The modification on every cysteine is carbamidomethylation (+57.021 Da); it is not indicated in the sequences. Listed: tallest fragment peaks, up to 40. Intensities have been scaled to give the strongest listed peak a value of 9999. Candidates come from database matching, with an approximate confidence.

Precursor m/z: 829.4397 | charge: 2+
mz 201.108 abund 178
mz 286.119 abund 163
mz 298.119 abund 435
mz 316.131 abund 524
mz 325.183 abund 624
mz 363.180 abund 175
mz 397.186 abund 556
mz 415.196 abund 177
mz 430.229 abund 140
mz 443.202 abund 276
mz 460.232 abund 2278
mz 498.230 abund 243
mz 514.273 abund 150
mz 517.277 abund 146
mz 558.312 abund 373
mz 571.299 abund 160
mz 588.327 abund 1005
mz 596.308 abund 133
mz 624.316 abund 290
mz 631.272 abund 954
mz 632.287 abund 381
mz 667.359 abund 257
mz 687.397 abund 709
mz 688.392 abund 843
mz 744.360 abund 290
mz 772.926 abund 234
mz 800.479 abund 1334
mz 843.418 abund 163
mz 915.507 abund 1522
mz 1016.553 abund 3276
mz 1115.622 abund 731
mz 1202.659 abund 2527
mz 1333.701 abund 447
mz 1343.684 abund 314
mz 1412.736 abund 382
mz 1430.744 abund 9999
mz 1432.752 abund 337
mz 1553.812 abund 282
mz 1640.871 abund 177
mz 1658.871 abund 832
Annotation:
ion	m/z
y13	1430.744
y9	1016.553
y11	1202.659
y4	460.232
y8	915.507
y7	800.479
y5	588.327
PMSVTD internal	631.272
y10	1115.622
y6	687.397
b3	325.183
PMS internal	316.131
y12	1333.701
PMS-H2O internal	298.119
y13-H2O	1412.736
y10(2+)	558.312
b6-H2O	624.316
y4-NH3	443.202
y3	363.180
PGM internal	286.119
y5-NH3	571.299
Match: NLPMSVTDIVKPGMR, probability 99%
Modified residues: none
Elemental formula: C71H124N20O21S2
Monoisotopic mass: 1656.8691 Da
Cleavages seen: 11 of 14
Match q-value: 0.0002
From protein: DnaJ homolog subfamily B member 4 (Dnajb4, Q9D832)
Species: Mus musculus
Residues the ladder does not order: N1-L2, G13-R15

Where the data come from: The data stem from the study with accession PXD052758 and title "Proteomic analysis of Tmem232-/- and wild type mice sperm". The material is from Mus musculus. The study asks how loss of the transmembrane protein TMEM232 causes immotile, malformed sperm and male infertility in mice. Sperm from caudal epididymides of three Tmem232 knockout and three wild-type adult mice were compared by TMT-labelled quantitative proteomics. Experimental condition: material: sperm from caudal epididymis; time: 8 weeks old; multiplexed genotypes: Tmem232 knockout and wild type. Peptides were produced with trypsin as the protease. Spectra were acquired on timsTOF Pro. Fragments with a clear isotope pattern were recalculated as singly charged ions.